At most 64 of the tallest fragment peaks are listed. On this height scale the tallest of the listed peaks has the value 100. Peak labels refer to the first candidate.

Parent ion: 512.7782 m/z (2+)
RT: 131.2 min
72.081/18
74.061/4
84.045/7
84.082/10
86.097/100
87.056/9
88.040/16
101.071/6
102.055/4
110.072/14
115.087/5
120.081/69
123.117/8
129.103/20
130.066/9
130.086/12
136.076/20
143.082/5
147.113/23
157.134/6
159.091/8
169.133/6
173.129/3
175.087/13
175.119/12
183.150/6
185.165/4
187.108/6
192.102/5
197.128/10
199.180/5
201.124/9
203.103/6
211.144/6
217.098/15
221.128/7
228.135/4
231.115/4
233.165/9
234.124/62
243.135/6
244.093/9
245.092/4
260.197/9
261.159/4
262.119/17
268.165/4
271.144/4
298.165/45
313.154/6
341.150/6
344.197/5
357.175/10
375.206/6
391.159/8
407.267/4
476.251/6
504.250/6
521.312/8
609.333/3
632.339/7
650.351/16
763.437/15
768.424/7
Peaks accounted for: 147.113 y1 +K, 260.197 y2 +I, 407.267 y3 +F, 521.312 y4 +N, 261.159 y4^2, 650.351 y5 +E, 763.437 y6 +I, 262.119 b2 +NF, 375.206 b3 +I, 504.250 b4 +E, 129.103 y1-18, 130.086 y1-17, 632.339 y5-18, 245.092 b2-17, 87.056 a1, 234.124 a2, 476.251 a4, 243.135 internal IE, 244.093 internal EN, 357.175 internal IEN, 84.045 immonium E-18, 84.082 immonium K-17, 86.097 immonium L/I, 102.055 immonium E, 120.081 immonium F
Interpretation: NFIENFIK (secure)
Modifications: none | Monoisotopic mass: 1023.5389 Da | Intensity explained: 57% | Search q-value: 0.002 | Protein: VWFA domain-containing protein (ints-6, B7WN63) | Species: Caenorhabditis elegans

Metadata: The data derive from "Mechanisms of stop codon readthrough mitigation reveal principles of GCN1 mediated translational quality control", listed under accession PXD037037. The study's record names Caenorhabditis elegans and Homo sapiens. Protein cleavage by trypsin. Spectra were acquired by HCD fragmentation; the instrument was Q Exactive HF.